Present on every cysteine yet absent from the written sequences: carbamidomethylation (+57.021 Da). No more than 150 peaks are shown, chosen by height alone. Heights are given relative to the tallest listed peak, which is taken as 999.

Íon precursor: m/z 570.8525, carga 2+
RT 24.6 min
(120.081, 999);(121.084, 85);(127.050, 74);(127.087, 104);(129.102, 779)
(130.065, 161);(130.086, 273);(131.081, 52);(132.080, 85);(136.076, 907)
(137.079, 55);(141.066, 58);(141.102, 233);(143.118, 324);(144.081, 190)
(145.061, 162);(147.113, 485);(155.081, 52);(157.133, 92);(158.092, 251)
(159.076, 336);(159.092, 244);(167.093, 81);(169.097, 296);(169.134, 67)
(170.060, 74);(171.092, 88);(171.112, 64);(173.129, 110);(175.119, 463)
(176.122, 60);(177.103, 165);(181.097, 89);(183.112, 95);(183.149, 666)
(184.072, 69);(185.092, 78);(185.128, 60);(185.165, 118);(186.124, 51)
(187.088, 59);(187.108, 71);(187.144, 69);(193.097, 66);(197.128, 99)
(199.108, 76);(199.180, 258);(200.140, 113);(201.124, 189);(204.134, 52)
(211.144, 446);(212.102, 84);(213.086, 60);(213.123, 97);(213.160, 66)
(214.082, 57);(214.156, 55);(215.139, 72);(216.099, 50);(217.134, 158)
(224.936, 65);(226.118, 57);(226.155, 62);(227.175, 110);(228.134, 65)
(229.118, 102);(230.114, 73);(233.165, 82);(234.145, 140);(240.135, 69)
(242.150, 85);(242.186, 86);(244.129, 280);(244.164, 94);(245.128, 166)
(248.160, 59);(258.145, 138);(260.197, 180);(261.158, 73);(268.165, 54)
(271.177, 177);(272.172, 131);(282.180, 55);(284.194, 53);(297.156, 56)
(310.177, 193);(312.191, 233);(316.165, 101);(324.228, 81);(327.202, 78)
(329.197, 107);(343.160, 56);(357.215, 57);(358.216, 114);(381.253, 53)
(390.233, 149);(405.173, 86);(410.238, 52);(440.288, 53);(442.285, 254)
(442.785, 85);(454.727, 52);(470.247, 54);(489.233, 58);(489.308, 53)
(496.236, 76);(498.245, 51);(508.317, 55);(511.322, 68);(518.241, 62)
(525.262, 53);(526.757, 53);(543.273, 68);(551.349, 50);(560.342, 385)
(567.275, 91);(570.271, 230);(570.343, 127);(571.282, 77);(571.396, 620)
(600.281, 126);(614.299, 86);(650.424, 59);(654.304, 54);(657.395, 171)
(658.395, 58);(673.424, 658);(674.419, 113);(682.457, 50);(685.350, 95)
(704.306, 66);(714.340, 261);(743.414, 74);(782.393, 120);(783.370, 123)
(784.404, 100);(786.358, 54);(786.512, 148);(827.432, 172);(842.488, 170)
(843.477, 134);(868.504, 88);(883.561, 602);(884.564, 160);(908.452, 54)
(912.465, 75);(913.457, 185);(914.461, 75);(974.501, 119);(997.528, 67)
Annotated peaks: y(1) 147.113; y(2) 234.145; y(4) 390.233; y(6) 560.342; y(7) 673.424; y(8) 786.512; y(9) 883.561; y(9) 2+ 442.285; b(2) 159.076; b(3) 258.145; y(1)-H2O 129.102; y(1)-NH3 130.086; y(11)-H2O 2+ 511.322; b(2)-H2O 141.066; b(3)-H2O 240.135; a(2) 131.081; int GVS-H2O 226.118; int GLG 228.134; int GVS 244.129; int PII 324.228; int GLGV 327.202; int LGVS 357.215; y(9) 2+ isotope 442.785; y(9) isotope 884.564
Potential peptides:
- TGVPIIGLGVSK (firm, 99%)
Molecular formula: C52H93N13O15; Explained intensity: 25%; Cleavages seen: 8 of 11; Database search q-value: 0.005; Neutral mass: 1139.690 Da

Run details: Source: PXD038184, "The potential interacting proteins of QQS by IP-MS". The origin of the sample is Arabidopsis thaliana. Experimental condition: material: anthers; time: flower stage 12-15; extract: immunoprecipitate. Proteins were digested with trypsin. Acquisition details: instrument LTQ, fragmentation HCD.